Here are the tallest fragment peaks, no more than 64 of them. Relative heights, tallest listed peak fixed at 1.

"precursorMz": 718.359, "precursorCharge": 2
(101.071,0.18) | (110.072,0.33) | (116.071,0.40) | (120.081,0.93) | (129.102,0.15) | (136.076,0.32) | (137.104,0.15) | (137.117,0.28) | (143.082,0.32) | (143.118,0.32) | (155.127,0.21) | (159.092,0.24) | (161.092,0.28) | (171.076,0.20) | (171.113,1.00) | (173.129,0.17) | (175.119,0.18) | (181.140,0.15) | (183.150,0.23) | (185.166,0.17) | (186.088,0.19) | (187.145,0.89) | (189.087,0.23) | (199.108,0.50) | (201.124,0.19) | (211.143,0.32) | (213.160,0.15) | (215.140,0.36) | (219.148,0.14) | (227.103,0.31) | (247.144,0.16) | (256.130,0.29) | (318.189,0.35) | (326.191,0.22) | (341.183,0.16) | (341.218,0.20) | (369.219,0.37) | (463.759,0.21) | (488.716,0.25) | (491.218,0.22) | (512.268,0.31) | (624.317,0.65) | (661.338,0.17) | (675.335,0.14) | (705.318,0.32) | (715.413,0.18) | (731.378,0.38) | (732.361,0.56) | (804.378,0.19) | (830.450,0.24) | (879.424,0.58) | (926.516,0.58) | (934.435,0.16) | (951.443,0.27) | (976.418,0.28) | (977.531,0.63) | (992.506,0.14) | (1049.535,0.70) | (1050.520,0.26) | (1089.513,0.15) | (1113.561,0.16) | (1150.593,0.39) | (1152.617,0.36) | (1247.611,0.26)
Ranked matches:
1. STPTGLFGYWGNK[+8.0142] (secure)
Modified residues: a heavy SILAC label on K13; Formula: C61[13C]6H94N14[15N]2O19; Cleavages seen: 10 of 12; From protein: Inositol polyphosphate 5-phosphatase K (INPP5K, Q9BT40); Location: 117-129; Species: Homo sapiens; Measured neutral mass: 1434.703 Da
What each peak is: F immonium (120.081), Y immonium (136.076), y1-H2O+ (137.117), y1+ (155.127), W immonium (159.092), a2+ (161.092), b2-H2O+ (171.076), b2+ (189.087), internal PTG (256.130), y3+ (326.191), y4+ (512.268), y11++ (624.317), y5+ (675.335), y6+ (732.361), y7+ (879.424), y8+ (992.506), y9+ (1049.535), y10+ (1150.593), y11+ (1247.611)

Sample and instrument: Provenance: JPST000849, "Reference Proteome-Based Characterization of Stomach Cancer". Sample: Homo sapiens. Sample conditions: strain: SNU-1; material: cells; health: stomach cancer; fraction: fraction 7. Cleaved with trypsin. MS/MS on Q Exactive, fragmentation by HCD.